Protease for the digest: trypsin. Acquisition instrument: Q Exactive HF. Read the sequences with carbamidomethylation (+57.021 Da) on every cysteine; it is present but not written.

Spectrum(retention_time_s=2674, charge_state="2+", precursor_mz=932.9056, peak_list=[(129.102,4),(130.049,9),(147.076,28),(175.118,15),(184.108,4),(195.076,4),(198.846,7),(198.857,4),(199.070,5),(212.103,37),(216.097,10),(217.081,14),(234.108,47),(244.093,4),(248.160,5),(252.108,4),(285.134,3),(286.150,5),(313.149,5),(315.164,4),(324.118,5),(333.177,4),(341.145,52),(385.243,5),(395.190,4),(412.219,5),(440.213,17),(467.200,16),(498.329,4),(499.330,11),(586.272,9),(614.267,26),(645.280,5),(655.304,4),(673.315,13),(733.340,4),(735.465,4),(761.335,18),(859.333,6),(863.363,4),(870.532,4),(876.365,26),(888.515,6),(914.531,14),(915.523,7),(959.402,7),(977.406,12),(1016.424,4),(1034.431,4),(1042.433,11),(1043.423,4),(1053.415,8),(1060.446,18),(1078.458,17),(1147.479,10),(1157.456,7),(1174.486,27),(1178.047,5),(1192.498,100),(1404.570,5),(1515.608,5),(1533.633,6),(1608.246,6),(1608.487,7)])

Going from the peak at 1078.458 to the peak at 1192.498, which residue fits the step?
The spacing of 114.040 matches asparagine (N), whose residue mass is 114.043.

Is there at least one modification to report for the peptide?
The answer is no.

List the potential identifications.
NSQHFFDTTNPNEVSQ, probability 0.99

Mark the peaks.
y1-NH3 130.05, y1 147.08, internal NP-CO 184.11, internal NP 212.10, y2-H2O 216.10, y2-NH3 217.08, y2 234.11, internal NE 244.09, internal HF 285.13, internal TNP 313.15, y3-H2O 315.16, y3 333.18, internal PNE 341.15, internal PNEV 440.21, b4 467.20, a5 586.27, b5 614.27, b11++ 645.28, y6-H2O 655.30, y6 673.32, a6 733.34, b6 761.34, b7-NH3 859.33, b7 876.37, b8-H2O 959.40, b8 977.41, b9-H2O 1060.45, b9 1078.46, b10-H2O 1174.49, b10 1192.50, b13-NH3 1515.61